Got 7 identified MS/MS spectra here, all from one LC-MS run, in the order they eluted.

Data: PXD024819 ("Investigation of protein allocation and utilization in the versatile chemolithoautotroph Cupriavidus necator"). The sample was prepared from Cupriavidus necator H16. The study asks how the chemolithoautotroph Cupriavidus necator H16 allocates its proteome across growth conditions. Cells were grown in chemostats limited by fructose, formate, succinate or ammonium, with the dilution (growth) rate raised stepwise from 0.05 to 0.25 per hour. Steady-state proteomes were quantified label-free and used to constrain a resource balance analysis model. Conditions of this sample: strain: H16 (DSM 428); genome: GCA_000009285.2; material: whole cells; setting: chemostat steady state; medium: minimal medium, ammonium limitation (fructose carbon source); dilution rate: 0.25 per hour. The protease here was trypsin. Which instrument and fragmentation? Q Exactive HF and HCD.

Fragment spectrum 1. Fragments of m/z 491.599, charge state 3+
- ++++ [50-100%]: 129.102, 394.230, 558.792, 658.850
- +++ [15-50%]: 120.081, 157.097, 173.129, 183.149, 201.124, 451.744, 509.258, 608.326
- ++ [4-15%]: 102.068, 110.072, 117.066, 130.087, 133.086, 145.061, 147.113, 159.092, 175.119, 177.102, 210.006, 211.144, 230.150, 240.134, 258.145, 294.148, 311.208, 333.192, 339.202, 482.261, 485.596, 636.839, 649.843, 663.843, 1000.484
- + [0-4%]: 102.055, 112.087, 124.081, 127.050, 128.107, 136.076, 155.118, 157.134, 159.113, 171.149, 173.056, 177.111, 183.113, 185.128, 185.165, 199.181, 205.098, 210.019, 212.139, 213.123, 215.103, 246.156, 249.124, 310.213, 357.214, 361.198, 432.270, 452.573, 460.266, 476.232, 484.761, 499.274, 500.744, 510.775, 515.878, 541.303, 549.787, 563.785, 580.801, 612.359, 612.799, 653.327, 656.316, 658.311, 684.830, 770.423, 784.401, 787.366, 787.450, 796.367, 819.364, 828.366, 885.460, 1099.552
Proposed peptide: GVTVVDDGTLANRR, probability 0.99
Peak identities: 112.087 imm(R-NH3), 129.102 a2, 145.061 int. DG-CO, 157.097 b2, 157.134 int. LA-CO, 173.056 int. DG, 173.129 int. VT-CO, 175.119 y1, 183.113 int. VT-H2O, 185.128 int. LA, 201.124 int. VT, 215.103 int. VD, 230.150 a3, 240.134 b3-H2O, 258.145 b3, 339.202 b4-H2O, 357.214 b4, 394.230 y7(2+), 451.744 y8(2+), 485.596 parent-H2O(3+), 499.274 y4-NH3, 500.744 y9-NH3(2+), 509.258 y9(2+), 549.787 y10-H2O(2+), 558.792 y10(2+), 608.326 y11(2+), 612.359 y5-NH3, 649.843 b13(2+), 658.850 y12(2+), 770.423 y7-NH3, 787.450 y7, 885.460 y8-NH3, 1000.484 y9-NH3, 1099.552 y10-NH3

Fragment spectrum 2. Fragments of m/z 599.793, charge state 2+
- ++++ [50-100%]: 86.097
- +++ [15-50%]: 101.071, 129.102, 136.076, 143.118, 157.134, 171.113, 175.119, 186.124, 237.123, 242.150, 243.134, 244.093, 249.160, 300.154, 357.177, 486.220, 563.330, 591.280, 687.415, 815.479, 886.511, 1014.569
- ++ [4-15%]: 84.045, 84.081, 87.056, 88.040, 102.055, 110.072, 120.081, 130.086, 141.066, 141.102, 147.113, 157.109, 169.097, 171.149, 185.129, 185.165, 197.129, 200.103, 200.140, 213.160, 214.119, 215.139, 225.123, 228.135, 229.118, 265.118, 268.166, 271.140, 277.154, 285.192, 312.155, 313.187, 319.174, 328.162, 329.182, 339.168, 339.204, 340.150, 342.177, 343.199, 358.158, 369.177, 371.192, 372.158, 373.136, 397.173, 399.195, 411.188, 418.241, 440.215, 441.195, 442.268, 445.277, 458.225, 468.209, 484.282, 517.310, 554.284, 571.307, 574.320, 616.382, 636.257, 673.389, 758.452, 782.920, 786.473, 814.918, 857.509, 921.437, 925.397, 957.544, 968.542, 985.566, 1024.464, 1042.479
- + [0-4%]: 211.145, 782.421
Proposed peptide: RC[+57.0215]GFDAFAVR, probability 0.90
Peak identities: 88.040 imm(D), 120.081 imm(F), 157.109 y1-H2O, 175.119 y1, 563.330 y5, 591.280 parent-NH3(2+), 636.257 b5, 925.397 b8, 1024.464 b9, 1042.479 y9

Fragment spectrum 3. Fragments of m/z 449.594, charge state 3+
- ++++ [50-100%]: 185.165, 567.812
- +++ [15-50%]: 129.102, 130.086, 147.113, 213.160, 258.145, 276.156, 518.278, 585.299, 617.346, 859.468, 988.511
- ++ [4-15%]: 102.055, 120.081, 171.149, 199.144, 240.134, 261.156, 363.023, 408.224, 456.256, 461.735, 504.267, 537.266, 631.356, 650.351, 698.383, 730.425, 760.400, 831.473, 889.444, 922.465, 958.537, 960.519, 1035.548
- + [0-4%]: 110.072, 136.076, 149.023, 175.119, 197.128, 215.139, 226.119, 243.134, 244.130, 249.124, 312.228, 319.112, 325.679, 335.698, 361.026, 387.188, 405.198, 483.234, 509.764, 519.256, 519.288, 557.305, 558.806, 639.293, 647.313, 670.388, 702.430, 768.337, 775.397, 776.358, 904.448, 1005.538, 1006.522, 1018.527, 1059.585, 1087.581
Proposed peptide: LVVLFRDVEEK, probability 0.99
Peak identities: 102.055 imm(E), 120.081 imm(F), 129.102 y1-H2O, 130.086 y1-NH3, 147.113 y1, 171.149 int. VV-CO, 185.165 a2, 199.144 int. VV, 213.160 b2, 258.145 y2-H2O, 276.156 y2, 312.228 b3, 387.188 y3-H2O, 405.198 y3, 461.735 y7(2+), 504.267 y4, 509.764 y8-NH3(2+), 518.278 y8(2+), 558.806 y9-H2O(2+), 567.812 y9(2+), 617.346 y10(2+), 775.397 y6, 904.448 y7-H2O, 922.465 y7, 1018.527 y8-NH3, 1035.548 y8
Likely interfering peptide: ARIDEIIEFNK/3 at m/z 449.91, with 261.156 y2, 408.224 y3, 456.256 b4, 537.266 y4, 585.299 b5, 650.351 y5, 698.383 b6, 1087.581 b9

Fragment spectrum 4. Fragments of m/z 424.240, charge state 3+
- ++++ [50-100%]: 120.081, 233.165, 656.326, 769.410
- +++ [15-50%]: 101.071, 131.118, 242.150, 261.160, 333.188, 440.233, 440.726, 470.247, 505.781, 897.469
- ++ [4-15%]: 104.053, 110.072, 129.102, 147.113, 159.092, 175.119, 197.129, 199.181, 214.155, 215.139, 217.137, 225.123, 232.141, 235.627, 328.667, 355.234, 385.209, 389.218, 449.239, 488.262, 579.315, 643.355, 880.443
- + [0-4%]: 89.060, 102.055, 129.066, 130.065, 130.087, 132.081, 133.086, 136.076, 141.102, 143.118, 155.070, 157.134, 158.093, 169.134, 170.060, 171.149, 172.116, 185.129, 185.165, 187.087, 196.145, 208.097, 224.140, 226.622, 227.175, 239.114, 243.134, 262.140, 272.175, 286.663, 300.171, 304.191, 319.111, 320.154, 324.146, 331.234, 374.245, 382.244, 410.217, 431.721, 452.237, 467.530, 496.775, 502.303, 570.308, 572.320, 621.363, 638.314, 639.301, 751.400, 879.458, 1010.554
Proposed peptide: IFLQIWHTGR, probability 0.95
Peak identities: 101.071 imm(Q), 110.072 imm(H), 120.081 imm(F), 158.093 y1-NH3, 159.092 imm(W), 175.119 y1, 214.155 int. LQ-CO, 226.622 y4-H2O(2+), 232.141 y2, 233.165 a2, 235.627 y4(2+), 239.114 int. HT, 242.150 int. LQ, 261.160 b2, 272.175 int. IW-CO, 300.171 int. IW, 320.154 y5-NH3(2+), 324.146 int. WH, 328.667 y5(2+), 333.188 y3, 355.234 int. LQI, 374.245 b3, 385.209 y6(2+), 389.218 int. FLQ, 440.233 y7-H2O(2+), 440.726 y7-NH3(2+), 449.239 y7(2+), 452.237 y4-H2O, 470.247 y4, 496.775 y8-H2O(2+), 502.303 b4, 505.781 y8(2+), 570.308 y9-H2O(2+), 579.315 y9(2+), 638.314 y5-H2O, 639.301 y5-NH3, 656.326 y5, 751.400 y6-H2O, 769.410 y6, 879.458 y7-H2O, 880.443 y7-NH3, 897.469 y7, 1010.554 y8

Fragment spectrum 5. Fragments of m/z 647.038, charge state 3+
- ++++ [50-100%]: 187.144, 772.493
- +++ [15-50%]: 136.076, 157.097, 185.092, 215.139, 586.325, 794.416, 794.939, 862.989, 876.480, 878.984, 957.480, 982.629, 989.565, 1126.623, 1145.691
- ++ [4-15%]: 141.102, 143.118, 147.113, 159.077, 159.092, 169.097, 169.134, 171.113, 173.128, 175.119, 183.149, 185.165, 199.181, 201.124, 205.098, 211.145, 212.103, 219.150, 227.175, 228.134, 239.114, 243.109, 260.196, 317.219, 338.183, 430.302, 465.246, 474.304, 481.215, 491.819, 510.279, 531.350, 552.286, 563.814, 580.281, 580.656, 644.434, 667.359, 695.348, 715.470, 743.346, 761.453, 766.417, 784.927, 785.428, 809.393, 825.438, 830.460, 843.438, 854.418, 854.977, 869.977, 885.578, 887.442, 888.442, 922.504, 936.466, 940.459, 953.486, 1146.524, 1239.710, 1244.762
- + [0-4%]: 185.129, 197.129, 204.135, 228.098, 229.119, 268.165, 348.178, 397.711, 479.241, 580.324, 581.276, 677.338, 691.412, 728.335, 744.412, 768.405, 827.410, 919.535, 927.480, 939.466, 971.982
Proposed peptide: TLNQTHVYPLGALTLGLK, probability 0.99
Peak identities: 136.076 imm(Y), 143.118 int. LG-CO, 147.113 y1, 171.113 int. LG, 183.149 int. PL-CO, 185.129 int. AL, 187.144 a2, 197.129 b2-H2O, 211.145 int. PL, 215.139 b2, 228.134 int. LN, 239.114 int. TH, 243.109 int. NQ, 260.196 y2, 268.165 int. PLG, 317.219 y3, 338.183 int. THV, 348.178 b6(2+), 397.711 b7(2+), 430.302 y4, 479.241 b8(2+), 481.215 int. NQTH, 491.819 y10(2+), 531.350 y5, 644.434 y6, 677.338 b6-H2O, 691.412 y13(2+), 695.348 b6, 715.470 y7, 766.417 a7, 772.493 y8, 794.416 b7, 862.989 y16(2+), 885.578 y9, 919.535 y17(2+), 939.466 b8-H2O, 940.459 b8-NH3, 957.480 b8, 982.629 y10, 1145.691 y11, 1244.762 y12

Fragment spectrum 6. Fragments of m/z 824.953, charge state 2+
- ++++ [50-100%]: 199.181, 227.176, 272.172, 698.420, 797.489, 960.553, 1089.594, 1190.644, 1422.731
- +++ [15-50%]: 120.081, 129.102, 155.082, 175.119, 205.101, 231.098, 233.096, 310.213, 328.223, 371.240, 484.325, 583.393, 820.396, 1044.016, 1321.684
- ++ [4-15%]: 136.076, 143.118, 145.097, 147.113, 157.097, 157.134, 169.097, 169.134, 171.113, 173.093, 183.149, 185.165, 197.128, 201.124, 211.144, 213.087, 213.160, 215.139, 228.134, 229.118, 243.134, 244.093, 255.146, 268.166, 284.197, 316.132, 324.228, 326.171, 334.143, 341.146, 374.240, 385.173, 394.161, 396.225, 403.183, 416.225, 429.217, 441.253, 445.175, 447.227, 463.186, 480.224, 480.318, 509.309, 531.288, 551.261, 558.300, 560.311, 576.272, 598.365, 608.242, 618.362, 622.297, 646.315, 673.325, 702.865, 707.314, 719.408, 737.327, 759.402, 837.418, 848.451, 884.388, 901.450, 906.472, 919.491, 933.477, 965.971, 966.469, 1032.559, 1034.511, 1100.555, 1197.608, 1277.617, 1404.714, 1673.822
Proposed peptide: LITMTEYVDVIVPR, probability 0.99
Peak identities: 136.076 imm(Y), 169.134 int. VP-CO, 175.119 y1, 185.165 int. VI-CO, 197.128 int. VP, 199.181 a2, 205.101 int. TM-CO, 213.087 int. TE-H2O, 213.160 int. VI, 215.139 int. IT, 227.176 b2, 231.098 int. TE, 233.096 int. TM, 255.146 y2-NH3, 272.172 y2, 310.213 b3-H2O, 316.132 int. TMT-H2O, 328.223 b3, 334.143 int. TMT, 371.240 y3, 394.161 int. TEY, 441.253 b4-H2O, 447.227 int. ITMT, 463.186 int. TMTE, 484.325 y4, 560.311 b5, 583.393 y5, 698.420 y6, 702.865 y12-H2O(2+), 759.402 y13-H2O(2+), 797.489 y7, 933.477 b8-H2O, 960.553 y8, 1089.594 y9, 1190.644 y10, 1321.684 y11, 1404.714 y12-H2O, 1422.731 y12

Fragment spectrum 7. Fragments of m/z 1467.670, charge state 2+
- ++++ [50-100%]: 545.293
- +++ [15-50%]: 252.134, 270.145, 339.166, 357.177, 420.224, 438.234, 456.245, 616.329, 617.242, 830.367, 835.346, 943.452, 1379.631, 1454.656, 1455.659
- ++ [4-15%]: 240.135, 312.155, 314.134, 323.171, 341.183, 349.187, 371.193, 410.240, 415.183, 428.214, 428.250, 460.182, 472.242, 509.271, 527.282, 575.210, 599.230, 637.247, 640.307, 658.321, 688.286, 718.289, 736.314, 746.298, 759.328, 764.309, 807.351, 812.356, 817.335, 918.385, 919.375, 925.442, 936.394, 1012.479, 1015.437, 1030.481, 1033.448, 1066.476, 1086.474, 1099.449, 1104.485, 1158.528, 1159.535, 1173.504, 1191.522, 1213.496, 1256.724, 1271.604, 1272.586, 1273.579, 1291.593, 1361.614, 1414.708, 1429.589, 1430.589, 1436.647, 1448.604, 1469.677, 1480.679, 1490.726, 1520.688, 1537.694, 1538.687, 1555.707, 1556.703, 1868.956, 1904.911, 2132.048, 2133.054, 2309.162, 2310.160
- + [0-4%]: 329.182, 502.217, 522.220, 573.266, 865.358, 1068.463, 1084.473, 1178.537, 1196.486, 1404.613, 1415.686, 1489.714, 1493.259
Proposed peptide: AALDTWGDISFNYTPTDTSDFAPTASVA, probability 0.90
Peak identities: 252.134 int. APT-H2O, 270.145 int. APT, 314.134 int. PTD, 329.182 y4-H2O, 341.183 int. APTA, 357.177 int. PTAS, 371.193 b4, 415.183 int. TPTD, 456.245 int. PTASV, 460.182 int. DTWG, 472.242 b5, 502.217 int. PTDTS, 527.282 y6-H2O, 545.293 y6, 616.329 y7, 617.242 int. PTDTSD, 640.307 b6-H2O, 658.321 b6, 812.356 b8-H2O, 830.367 b8, 925.442 b9-H2O, 943.452 b9, 1012.479 b10-H2O, 1030.481 b10, 1159.535 b11-H2O, 1273.579 b12-H2O, 1291.593 b12, 1361.614 y14-H2O, 1379.631 y14, 1436.647 b13-H2O, 1454.656 b13, 1455.659 b13 iso1, 1480.679 y15, 1537.694 b14-H2O, 1538.687 b14-NH3, 1555.707 b14, 1556.703 b14 iso1